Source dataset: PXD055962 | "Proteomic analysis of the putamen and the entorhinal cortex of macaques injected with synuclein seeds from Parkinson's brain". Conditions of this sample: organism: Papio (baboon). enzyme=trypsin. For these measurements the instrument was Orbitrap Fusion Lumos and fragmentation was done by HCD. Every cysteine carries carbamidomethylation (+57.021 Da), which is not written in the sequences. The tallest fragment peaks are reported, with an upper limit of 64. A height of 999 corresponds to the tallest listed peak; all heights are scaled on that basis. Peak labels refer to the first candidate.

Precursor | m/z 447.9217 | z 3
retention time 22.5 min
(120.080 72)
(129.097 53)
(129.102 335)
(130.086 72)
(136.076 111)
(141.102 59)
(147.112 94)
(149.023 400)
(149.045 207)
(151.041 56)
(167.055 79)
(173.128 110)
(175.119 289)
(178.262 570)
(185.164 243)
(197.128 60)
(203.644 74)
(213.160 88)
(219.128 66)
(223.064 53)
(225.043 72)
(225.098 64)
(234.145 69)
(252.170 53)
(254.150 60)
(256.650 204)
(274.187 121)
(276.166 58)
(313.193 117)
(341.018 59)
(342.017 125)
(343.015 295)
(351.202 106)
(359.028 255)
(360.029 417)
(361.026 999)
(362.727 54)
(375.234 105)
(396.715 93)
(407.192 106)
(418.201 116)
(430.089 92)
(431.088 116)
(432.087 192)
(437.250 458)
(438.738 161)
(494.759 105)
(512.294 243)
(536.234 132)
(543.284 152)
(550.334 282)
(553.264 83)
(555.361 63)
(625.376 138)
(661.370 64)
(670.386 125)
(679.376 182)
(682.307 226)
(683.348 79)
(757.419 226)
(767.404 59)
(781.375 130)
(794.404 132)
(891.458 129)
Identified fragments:
175.119 → y(1)
274.187 → y(2)
437.250 → y(3)
219.128 → y(3)++
550.334 → y(4)
679.376 → y(5)
794.404 → y(6)
891.458 → y(7)
494.759 → y(8)++
543.284 → y(9)++
129.102 → b(2)++
396.715 → b(7)++
661.370 → y(5)-H2O
407.192 → internal-PPPD
536.234 → internal-PPPDE
136.076 → imm Y
Best match: KKPPPDEIYVR 0.99
Mass error: -1.5 ppm
Matched intensity: 27%
Backbone bonds with an ion: 9 of 10
Protein: glutathione transferase (GSTA4, A0A8I5NW93)
Precursor neutral mass: 1340.743 Da
Stretches of unproven order: none